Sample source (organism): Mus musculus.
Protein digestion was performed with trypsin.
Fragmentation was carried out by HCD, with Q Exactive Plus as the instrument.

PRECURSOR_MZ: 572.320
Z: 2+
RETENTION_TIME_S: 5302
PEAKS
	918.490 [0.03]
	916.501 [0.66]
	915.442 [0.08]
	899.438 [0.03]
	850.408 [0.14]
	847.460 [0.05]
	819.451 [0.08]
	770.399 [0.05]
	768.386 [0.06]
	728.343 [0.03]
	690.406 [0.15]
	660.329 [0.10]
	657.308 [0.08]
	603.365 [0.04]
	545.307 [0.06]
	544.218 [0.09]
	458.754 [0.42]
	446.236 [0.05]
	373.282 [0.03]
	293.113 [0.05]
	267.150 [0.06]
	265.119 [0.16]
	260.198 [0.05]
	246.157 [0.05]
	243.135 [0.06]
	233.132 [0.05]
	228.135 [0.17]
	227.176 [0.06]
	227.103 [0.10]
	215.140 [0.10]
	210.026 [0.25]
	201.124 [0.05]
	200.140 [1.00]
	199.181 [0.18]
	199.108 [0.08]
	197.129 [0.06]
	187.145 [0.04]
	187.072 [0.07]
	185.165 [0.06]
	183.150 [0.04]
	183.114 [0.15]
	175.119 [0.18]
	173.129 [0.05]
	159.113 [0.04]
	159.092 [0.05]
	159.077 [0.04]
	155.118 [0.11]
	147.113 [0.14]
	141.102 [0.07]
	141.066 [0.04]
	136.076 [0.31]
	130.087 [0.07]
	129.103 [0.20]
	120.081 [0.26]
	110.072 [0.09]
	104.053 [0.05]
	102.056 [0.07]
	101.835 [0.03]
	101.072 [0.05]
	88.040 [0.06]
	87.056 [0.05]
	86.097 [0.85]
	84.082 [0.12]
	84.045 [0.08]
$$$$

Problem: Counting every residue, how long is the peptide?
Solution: Residue count: 10.

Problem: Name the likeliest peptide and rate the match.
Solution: NIPESTEILK
Confidence: very strong
Lower-ranked matches: nothing close

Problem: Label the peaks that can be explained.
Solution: 147.113 (y_1 +K), 260.198 (y_2 +L), 373.282 (y_3 +I), 690.406 (y_6 +STE), 819.451 (y_7 +E), 916.501 (y_8 +P), 458.754 (y_8²⁺), 228.135 (b_2 +NI), 129.103 (y_1-H2O), 130.087 (y_1-NH3), 87.056 (a_1), 200.140 (a_2), 199.108 (PE-CO internal), 199.181 (IL-CO internal), 215.140 (EI-CO internal), 227.103 (PE internal), 227.176 (IL internal), 243.135 (EI internal), 657.308 (PESTEI internal), 84.045 (E-H2O immonium), 84.082 (K-NH3 immonium), 86.097 (L/I immonium), 102.056 (E immonium)

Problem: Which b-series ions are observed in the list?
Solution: b2.